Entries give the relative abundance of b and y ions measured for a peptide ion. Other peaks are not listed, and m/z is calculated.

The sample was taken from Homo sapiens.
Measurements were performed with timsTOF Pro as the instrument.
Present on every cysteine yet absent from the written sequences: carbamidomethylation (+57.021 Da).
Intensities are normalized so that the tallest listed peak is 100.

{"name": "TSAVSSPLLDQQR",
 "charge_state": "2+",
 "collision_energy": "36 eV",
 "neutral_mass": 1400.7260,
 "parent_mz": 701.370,
 "mzs": [260.12, 431.24, 546.26, 772.43, 869.48, 956.52, 1043.55, 1142.62],
 "intensities": [89, 100, 70, 32, 61, 38, 61, 49],
 "ion": ["b3", "y3", "y4", "y6", "y7", "y8", "y9", "y10"]}

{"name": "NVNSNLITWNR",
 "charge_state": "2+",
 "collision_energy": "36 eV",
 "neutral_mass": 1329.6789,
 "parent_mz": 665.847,
 "mzs": [289.16, 475.24, 529.24, 576.29, 642.32, 689.37, 755.40, 802.46, 1003.53, 1117.57],
 "intensities": [39, 81, 100, 72, 8, 82, 50, 50, 64, 46],
 "ion": ["y2", "y3", "b5", "y4", "b6", "y5", "b7", "y6", "y8", "y9"]}

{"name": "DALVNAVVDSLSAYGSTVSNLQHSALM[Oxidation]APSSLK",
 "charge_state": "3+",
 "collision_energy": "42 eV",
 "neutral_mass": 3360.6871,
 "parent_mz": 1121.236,
 "mzs": [399.22, 584.30, 683.37, 782.44, 897.47, 1089.55, 1133.06, 1588.32],
 "intensities": [35, 57, 45, 38, 51, 100, 25, 6],
 "ion": ["b4", "b6", "b7", "b8", "b9", "y21(2+)", "y22(2+)", "y31(2+)"]}

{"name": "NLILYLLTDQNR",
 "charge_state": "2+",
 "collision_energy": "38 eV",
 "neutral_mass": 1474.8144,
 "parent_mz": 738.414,
 "mzs": [341.22, 417.22, 532.25, 633.30, 730.45, 746.38, 859.46, 1022.53, 1135.61, 1248.69],
 "intensities": [86, 86, 14, 70, 78, 86, 80, 100, 93, 74],
 "ion": ["b3", "y3", "y4", "y5", "b6", "y6", "y7", "y8", "y9", "y10"]}

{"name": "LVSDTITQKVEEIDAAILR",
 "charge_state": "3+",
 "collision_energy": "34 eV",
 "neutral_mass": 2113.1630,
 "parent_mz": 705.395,
 "mzs": [543.36, 658.39, 743.42, 850.48, 951.51, 986.55, 1001.05, 1029.56, 1256.72, 1343.71],
 "intensities": [58, 64, 9, 100, 97, 85, 11, 21, 62, 56],
 "ion": ["y5", "y6", "y13(2+)", "y15(2+)", "y17(2+)", "b9", "y18(2+)", "y9", "y11", "b12"]}

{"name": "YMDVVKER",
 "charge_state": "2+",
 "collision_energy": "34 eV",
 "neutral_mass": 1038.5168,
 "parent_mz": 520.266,
 "mzs": [432.26, 531.32, 630.39, 745.42, 876.46],
 "intensities": [99, 100, 71, 88, 89],
 "ion": ["y3", "y4", "y5", "y6", "y7"]}

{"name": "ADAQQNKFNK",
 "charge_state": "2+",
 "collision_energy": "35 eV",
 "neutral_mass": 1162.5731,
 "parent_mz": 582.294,
 "mzs": [258.11, 261.16, 386.17, 408.22, 514.23, 536.32, 628.27, 650.36, 756.36, 778.42, 903.43, 906.48, 977.52, 1017.47, 1092.54],
 "intensities": [28, 29, 31, 100, 14, 20, 43, 33, 7, 63, 22, 38, 17, 10, 14],
 "ion": ["b3", "y2", "b4", "y3", "b5", "y4", "b6", "y5", "b7", "y6", "b8", "y7", "y8", "b9", "y9"]}

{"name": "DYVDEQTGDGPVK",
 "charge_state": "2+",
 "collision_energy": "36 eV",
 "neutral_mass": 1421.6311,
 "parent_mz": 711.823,
 "mzs": [279.10, 378.17, 400.26, 493.19, 515.28, 572.30, 622.24, 673.35, 750.29, 801.41, 930.45, 1045.48, 1144.55],
 "intensities": [62, 41, 73, 100, 53, 45, 40, 64, 47, 86, 83, 41, 40],
 "ion": ["b2", "b3", "y4", "b4", "y5", "y6", "b5", "y7", "b6", "y8", "y9", "y10", "y11"]}

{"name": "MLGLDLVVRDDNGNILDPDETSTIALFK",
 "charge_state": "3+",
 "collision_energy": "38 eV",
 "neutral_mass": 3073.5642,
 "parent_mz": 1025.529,
 "mzs": [294.18, 478.30, 530.26, 611.32, 643.35, 668.84, 725.38, 756.88, 781.92, 813.42, 867.45, 869.96, 880.51, 927.47, 1117.55, 1167.08, 1221.64, 1336.66, 1391.20],
 "intensities": [71, 43, 48, 60, 68, 68, 85, 85, 63, 100, 49, 47, 62, 66, 74, 46, 32, 15, 32],
 "ion": ["y2", "y4", "b5", "y11(2+)", "b6", "y12(2+)", "y13(2+)", "b14(2+)", "y14(2+)", "b15(2+)", "y16(2+)", "b16(2+)", "y8", "b17(2+)", "y20(2+)", "y21(2+)", "y11", "y12", "b26(2+)"]}